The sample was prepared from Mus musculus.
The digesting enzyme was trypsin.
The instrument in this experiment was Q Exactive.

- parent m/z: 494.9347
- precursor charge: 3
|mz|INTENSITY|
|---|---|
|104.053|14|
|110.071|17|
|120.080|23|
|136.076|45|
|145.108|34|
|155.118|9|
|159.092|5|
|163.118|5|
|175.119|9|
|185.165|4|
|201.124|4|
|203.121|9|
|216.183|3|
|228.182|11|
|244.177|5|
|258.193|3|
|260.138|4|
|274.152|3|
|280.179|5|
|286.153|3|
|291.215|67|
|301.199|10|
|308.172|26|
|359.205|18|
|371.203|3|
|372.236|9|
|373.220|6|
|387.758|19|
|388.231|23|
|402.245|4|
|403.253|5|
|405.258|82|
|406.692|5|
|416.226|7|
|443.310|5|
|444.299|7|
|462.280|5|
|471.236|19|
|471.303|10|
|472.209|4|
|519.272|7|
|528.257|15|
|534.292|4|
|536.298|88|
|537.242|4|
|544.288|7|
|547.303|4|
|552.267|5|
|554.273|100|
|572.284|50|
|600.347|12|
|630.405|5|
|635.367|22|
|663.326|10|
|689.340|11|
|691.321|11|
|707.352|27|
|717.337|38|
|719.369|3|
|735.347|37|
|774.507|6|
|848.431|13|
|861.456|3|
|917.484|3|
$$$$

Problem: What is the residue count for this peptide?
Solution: Peptide length = 9 residues.

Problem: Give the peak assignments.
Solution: y1 = 291.215 | y2 = 405.258 | y3 = 536.298 | y4 = 635.367 | b1 = 308.172 | b2 = 471.236 | b3 = 572.284 | b4 = 735.347 | b5 = 848.431 | y2-NH3 = 388.231 | y3-NH3 = 519.272 | y3-NH3++ = 260.138 | b3-H2O = 554.273 | b4-H2O = 717.337 | a1 = 280.179 | a3 = 544.288 | a4 = 707.352 | Imm-M = 104.053 | Imm-Y = 136.076 | cleaved tag = 145.108

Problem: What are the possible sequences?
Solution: [iTRAQ4plex]-YYTYLVMNK[iTRAQ4plex]
ID confidence: very high, 99%

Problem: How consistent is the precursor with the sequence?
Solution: The expected m/z is 494.9350, making the error -0.6 ppm.

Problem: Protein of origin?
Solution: Complement C3 (C3, P01027), residues 489 to 497.

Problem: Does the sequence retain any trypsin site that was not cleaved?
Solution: There are none.